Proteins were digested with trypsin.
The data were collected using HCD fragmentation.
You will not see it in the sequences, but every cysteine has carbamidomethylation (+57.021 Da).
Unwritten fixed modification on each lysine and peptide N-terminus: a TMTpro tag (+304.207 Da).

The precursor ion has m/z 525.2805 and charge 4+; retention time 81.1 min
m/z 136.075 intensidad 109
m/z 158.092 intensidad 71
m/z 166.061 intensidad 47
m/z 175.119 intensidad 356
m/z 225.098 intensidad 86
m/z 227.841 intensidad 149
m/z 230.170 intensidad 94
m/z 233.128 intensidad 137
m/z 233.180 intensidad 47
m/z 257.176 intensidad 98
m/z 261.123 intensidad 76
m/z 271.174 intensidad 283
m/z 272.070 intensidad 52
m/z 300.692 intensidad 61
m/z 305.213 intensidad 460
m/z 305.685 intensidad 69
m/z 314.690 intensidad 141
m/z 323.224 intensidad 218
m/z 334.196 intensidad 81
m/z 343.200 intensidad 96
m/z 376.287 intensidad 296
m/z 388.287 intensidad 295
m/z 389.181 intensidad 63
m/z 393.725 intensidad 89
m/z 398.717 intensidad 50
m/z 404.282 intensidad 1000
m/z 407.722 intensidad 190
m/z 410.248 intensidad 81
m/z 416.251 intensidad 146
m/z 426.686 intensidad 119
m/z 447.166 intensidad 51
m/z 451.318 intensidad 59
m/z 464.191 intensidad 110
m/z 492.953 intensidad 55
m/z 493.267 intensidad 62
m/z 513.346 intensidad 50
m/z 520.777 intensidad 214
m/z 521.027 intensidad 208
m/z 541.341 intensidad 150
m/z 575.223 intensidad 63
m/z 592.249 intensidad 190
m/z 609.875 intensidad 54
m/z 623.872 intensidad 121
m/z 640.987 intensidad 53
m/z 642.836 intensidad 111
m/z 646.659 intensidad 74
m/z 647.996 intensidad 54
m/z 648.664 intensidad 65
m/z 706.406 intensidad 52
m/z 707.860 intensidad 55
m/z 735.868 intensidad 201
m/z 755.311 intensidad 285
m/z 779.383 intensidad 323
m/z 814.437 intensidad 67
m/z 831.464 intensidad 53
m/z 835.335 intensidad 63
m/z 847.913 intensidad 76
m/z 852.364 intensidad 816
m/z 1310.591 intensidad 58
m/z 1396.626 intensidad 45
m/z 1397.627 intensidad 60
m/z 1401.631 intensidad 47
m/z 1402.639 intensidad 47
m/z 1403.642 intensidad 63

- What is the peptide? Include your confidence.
  VHSGEKPYQCER, firm, 99%

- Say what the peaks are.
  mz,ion
136.075,Imm-Y
158.092,y1-NH3
175.119,y1
225.098,HS internal
233.128,PY-CO internal
261.123,PY internal
271.174,b2^2+
305.213,cleaved tag
305.685,b3-H2O^2+
314.690,b3^2+
334.196,b4-H2O^2+
343.200,b4^2+
376.287,a1
389.181,PYQ internal
398.717,b5-H2O^2+
404.282,b1
407.722,b5^2+
416.251,b6^3+
426.686,y6^2+
447.166,y3-NH3
464.191,y3
513.346,a2
520.777,precursor-H2O^4+
521.027,precursor-NH3^4+
541.341,b2
575.223,y4-NH3
592.249,y4
623.872,b6^2+
642.836,y7^2+
706.406,SGEK internal
735.868,y9^2+
755.311,y5
779.383,y10^2+
814.437,b5
835.335,y6-NH3
847.913,y11^2+
852.364,y6

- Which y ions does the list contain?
  y1, y3, y4, y5, y6, y7, y9, y10 and y11.

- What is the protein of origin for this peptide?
  Zinc finger protein 740 (ZNF740, Q8NDX6), residues 150 to 161.